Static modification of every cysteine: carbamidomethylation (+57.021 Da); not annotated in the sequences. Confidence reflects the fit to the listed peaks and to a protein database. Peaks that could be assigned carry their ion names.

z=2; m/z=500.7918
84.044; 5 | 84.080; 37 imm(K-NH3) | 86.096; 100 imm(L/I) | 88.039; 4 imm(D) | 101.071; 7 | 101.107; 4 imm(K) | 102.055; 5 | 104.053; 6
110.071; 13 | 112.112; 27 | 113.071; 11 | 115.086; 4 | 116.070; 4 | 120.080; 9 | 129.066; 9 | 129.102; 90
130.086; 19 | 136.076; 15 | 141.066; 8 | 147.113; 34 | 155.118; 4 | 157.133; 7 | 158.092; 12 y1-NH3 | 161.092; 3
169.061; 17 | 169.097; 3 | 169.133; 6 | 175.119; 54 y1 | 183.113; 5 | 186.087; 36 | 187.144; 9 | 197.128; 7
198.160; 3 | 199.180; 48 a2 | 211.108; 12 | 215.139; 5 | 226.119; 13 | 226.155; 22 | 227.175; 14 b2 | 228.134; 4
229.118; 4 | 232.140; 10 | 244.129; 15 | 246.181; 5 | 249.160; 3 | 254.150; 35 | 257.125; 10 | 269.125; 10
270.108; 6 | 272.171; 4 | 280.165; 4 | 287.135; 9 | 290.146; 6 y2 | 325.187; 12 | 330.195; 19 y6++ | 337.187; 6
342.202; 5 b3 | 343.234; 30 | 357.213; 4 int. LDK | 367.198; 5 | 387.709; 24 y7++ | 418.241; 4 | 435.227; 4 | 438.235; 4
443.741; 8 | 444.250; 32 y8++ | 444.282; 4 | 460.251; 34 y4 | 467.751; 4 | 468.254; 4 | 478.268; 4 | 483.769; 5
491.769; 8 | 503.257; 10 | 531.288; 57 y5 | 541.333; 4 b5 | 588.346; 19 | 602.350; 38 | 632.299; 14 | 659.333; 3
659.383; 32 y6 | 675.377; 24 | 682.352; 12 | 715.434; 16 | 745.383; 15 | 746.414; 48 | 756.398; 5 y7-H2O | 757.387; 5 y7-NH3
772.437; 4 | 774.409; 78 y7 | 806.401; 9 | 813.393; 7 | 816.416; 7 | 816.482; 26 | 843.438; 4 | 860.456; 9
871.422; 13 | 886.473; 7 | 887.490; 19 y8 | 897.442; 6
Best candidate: ILDKAGIDR (99%)
Formula: C43H77N13O14
Theoretical neutral mass: 999.5713 Da
Mass error: -2.2 ppm
Bonds covered: 7 of 8
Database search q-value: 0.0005
Protein match: Small ribosomal subunit protein uS13 (rpsM, A0A2M8TIW9)
Residues: 34-42
Taxon: Prevotella intermedia
Order not shown by the fragments: G6-I7
Further peaks fit a co-eluting peptide: GQTLASTPVK (2+), giving y1 147.113, b2 186.087, y2 246.181, b3 287.135, y3 343.234, y4 444.282, y6 602.350, b7 659.333, y7 715.434, y8 816.482

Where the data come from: The sample was prepared from Prevotella intermedia ATCC 25611 = DSM 20706. Experimental condition: strain: ATCC 25611; medium: brain-heart infusion and tryptic soy broth with hemin, vitamin K and cysteine; time: 24 h growth. Proteins were proteolysed with trypsin. Acquisition was done on Orbitrap Fusion Lumos.